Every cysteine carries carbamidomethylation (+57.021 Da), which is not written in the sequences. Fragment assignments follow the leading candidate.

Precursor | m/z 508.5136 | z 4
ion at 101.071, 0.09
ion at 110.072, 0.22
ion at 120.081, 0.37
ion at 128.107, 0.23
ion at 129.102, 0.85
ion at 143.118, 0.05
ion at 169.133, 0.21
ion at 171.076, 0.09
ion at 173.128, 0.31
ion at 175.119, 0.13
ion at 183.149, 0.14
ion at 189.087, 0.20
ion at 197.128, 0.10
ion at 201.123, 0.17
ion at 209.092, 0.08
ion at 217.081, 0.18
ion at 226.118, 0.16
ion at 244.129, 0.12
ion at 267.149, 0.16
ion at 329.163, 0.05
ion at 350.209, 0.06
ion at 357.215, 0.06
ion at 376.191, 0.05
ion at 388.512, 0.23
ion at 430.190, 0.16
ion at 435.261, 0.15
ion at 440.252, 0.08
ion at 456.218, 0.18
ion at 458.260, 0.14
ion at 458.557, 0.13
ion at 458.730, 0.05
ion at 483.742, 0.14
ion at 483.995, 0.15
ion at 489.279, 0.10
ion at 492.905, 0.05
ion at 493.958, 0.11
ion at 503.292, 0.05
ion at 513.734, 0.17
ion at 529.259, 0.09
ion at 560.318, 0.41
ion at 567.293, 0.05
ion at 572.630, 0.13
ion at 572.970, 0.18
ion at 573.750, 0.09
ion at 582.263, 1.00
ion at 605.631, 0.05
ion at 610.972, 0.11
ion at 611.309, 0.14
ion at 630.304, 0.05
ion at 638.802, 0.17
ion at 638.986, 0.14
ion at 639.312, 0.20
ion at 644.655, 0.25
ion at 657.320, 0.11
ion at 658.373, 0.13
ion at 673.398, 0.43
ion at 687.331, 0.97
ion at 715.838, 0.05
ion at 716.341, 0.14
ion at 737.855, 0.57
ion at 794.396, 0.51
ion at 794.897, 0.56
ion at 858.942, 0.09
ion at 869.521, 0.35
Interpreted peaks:
175.119: y1 +R
456.218: y6(2+)
513.734: y7(2+) +D
582.263: y8(2+) +H
388.512: y8(3+)
638.802: y9(2+) +I
687.331: y10(2+) +P
458.557: y10(3+)
737.855: y11(2+) +T
794.396: y12(2+) +L
572.630: y13(3+) +K
610.972: y14(3+) +D
644.655: y15(3+) +T
483.742: y15(4+)
201.123: b2 +VT
658.373: b6
503.292: b9(2+) +PIH
573.750: y8-NH3(2+)
173.128: a2
244.129: DK internal
357.215: DKL internal
458.260: TDKL internal
110.072: imm H
120.081: imm F
483.995: y15(4+) M+1
611.309: y14(3+) M+1
794.897: y12(2+) M+1
Matches:
  VTDKLTPIHDRIFCCR (confident, 99%)
Mods: only the fixed ones
Formula: C87H143N27O25S2
Calculated monoisotopic mass: 2030.0190 Da
Precursor error: +3.1 ppm
Share of listed intensity explained: 56%
Cleavages seen: 11 of 15
Organism: Homo sapiens
Order not shown by the fragments: R11-C15
Probably co-isolated: SEAAAVQPVIGISQR (3+, m/z 509.28): b2 217.081, b5 430.190, b6 529.259, y5 560.318, b7 657.320, y6 673.398, y8 869.521

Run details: Biological source: Homo sapiens. Sample details: clinical group: acute myeloid leukemia; method: Q Exactive LC-MS/MS. Proteins were digested with trypsin. For these spectra the fragmentation method was HCD.